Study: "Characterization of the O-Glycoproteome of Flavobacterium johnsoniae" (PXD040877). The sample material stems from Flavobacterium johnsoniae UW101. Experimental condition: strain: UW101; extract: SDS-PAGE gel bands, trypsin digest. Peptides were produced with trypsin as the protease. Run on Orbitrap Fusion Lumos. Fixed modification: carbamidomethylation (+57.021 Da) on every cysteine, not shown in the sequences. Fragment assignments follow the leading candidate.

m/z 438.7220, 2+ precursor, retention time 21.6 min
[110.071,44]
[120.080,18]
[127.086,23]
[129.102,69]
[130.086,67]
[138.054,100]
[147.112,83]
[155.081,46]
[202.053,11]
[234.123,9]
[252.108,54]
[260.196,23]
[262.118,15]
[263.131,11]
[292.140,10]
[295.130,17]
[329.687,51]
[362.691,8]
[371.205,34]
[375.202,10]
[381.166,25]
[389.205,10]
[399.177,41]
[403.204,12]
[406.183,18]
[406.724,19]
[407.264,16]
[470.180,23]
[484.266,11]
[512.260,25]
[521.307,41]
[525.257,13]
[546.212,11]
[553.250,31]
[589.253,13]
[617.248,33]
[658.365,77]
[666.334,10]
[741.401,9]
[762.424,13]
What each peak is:
147.112 y1
260.196 y2
407.264 y3
521.307 y4
658.365 y5
329.687 y5++
403.204 y6++
470.180 b4
617.248 b5
129.102 y1-H2O
130.086 y1-NH3
741.401 y6-CH4SO
371.205 y6-CH4SO++
155.081 b2-CH4SO
292.140 b3-CH4SO
406.183 b4-CH4SO
553.250 b5-CH4SO
666.334 b6-CH4SO
589.253 a5
406.724 parent-CH4SO++
234.123 int NF-CO
252.108 int HN
262.118 int NF
375.202 int NFL
399.177 int HNF
512.260 int HNFL
546.212 int M[+15.9949]HNF
110.071 immonium H
120.080 immonium F
Match: AM[+15.9949]HNFLK (firm)
Calculated monoisotopic mass: 875.4324 Da; Precursor error: -3.3 ppm; Explained intensity: 79%; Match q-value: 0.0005; From protein: BatD-like protein (Fjoh_0722, A5FM14); Residues: 507-513; Residues the ladder does not order: none